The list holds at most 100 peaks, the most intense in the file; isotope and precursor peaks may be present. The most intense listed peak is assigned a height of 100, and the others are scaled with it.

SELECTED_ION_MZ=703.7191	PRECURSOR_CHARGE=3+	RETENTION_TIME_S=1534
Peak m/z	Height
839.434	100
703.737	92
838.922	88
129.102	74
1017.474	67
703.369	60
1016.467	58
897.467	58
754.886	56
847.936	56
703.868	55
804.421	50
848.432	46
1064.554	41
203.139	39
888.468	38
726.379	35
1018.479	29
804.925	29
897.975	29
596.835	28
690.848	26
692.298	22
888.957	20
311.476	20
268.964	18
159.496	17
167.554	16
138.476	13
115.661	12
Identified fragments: y2 +AL 203.139 | b13++ 690.848 | b14++ +A 726.379 | b15++ +G 754.886 | b16++ +V 804.421 | b17++ +S 847.936 | b18++ +V 897.467 | b17-H2O++ 838.922 | b17-NH3++ 839.434 | b18-H2O++ 888.468 | b18-NH3++ 888.957 | b16++ isotope 804.925 | b17++ isotope 848.432 | b18++ isotope 897.975
Leading candidate: KHFNTGPKPNSTAAGVSVIAL
Conf.: probable
Competing matches: none found
Calculated monoisotopic mass: 2108.1378 Da
Bonds covered: 7 of 20
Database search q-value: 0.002
Neutral mass: 2108.135 Da
Peptide ends: one end was not made by the enzyme

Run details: Sample source (organism): Homo sapiens. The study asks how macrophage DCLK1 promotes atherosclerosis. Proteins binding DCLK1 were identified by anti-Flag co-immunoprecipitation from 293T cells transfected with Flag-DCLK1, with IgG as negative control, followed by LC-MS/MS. Experimental condition: strain: HEK293T; material: cell lysate immunoprecipitate; genotype: Flag-DCLK1 overexpression; extract: co-immunoprecipitation. Proteins were subjected to digestion with trypsin. Mass spectrometer: Q Exactive Plus. Fragmentation method: HCD.